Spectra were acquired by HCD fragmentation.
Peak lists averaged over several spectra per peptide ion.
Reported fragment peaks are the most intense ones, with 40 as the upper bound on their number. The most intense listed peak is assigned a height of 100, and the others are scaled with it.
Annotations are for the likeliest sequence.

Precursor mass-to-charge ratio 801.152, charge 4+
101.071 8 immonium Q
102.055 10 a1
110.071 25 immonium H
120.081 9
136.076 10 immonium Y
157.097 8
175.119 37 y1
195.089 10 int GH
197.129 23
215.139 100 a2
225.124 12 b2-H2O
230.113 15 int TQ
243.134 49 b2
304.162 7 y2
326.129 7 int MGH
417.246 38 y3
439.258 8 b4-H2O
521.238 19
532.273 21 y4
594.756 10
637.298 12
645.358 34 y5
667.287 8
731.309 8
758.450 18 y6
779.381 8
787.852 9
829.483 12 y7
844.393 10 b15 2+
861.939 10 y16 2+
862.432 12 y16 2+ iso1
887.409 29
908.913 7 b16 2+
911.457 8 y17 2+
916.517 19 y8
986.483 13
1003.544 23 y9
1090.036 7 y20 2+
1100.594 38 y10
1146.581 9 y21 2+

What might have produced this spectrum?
{"ELLTQMGHLYGHVADELATPSSAILDIER with a sodium ion in place of a proton (+21.982 Da) (unlocalised)": "99%"}

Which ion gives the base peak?
Peak at m/z 215.139, assigned a2: the first 2 residues (EL), charge 1+, minus CO.